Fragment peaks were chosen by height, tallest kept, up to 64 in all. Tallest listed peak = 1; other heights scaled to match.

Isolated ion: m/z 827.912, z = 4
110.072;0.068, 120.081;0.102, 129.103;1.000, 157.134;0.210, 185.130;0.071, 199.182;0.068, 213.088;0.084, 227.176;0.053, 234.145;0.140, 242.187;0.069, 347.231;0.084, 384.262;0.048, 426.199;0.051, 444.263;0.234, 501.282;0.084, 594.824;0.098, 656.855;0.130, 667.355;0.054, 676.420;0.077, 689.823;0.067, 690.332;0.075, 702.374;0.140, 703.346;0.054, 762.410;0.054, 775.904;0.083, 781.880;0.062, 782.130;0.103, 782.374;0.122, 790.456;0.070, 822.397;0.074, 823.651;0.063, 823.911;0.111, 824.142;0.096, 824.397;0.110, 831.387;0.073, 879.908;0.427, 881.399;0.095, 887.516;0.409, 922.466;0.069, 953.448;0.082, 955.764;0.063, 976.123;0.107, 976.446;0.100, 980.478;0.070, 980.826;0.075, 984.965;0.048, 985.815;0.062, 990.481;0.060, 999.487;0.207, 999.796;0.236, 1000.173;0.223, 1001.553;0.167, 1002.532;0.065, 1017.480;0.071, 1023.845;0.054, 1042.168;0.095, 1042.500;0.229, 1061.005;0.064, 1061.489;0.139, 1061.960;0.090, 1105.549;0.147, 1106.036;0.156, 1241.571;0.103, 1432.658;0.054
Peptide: ALKAYREEVQSGAFPGPEHGFDMSEEVLSK
How sure: 0.90
Modified residues: none | Chemical formula: C146H222N38O48S | Calculated monoisotopic mass: 3307.5819 Da | Matched intensity: 47% | Backbone bonds with an ion: 12 of 29 | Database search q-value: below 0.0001 | From protein: 3-methyl-2-oxobutanoate hydroxymethyltransferase (panB, A0A1M6DZG1) | Neutral mass: 3307.619 Da | Order not shown by the fragments: A1-L2, K3-A4, Y5-Q10, G12-A13, G16-E18, G20-D22, M23-V27, S29-K30
Interpreted peaks:
110.072;0.068 imm H, 120.081;0.102 imm F, 129.103;1.000 y1-H2O, 157.134;0.210 a2, 185.130;0.071 b2, 199.182;0.068 n/a, 213.088;0.084 n/a, 227.176;0.053 n/a, 234.145;0.140 y2, 242.187;0.069 n/a, 347.231;0.084 y3, 384.262;0.048 b4, 426.199;0.051 n/a, 444.263;0.234 n/a, 501.282;0.084 n/a, 594.824;0.098 b10++, 656.855;0.130 n/a, 667.355;0.054 n/a, 676.420;0.077 n/a, 689.823;0.067 y12++, 690.332;0.075 n/a, 702.374;0.140 b13++, 703.346;0.054 n/a, 762.410;0.054 n/a, 775.904;0.083 b14++, 781.880;0.062 y28++++, 782.130;0.103 y28++++ M+1, 782.374;0.122 y28++++ M+2, 790.456;0.070 n/a, 822.397;0.074 n/a, 823.651;0.063 precursor-NH3++++, 823.911;0.111 n/a, 824.142;0.096 n/a, 824.397;0.110 n/a, 831.387;0.073 y15++, 879.908;0.427 y16++, 881.399;0.095 n/a, 887.516;0.409 n/a, 922.466;0.069 y8, 953.448;0.082 y17++, 955.764;0.063 n/a, 976.123;0.107 n/a, 976.446;0.100 n/a, 980.478;0.070 n/a, 980.826;0.075 n/a, 984.965;0.048 n/a, 985.815;0.062 n/a, 990.481;0.060 n/a, 999.487;0.207 n/a, 999.796;0.236 n/a, 1000.173;0.223 n/a, 1001.553;0.167 n/a, 1002.532;0.065 n/a, 1017.480;0.071 y19++, 1023.845;0.054 n/a, 1042.168;0.095 y28+++, 1042.500;0.229 y28+++ M+1, 1061.005;0.064 y20++, 1061.489;0.139 n/a, 1061.960;0.090 n/a, 1105.549;0.147 n/a, 1106.036;0.156 n/a, 1241.571;0.103 y11, 1432.658;0.054 n/a

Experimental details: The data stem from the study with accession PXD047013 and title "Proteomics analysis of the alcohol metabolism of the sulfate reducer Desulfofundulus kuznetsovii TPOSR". Species sampled: Desulfofundulus sp. TPOSR. Sample details: strain: TPOSR (DSM 110707); genome: GCF_011393055.1; material: cells; treatment: lactate (20 mM) as electron donor; time: mid-exponential phase. The sample was digested using trypsin. Mass spectrometer Orbitrap Exploris 480, fragmentation HCD.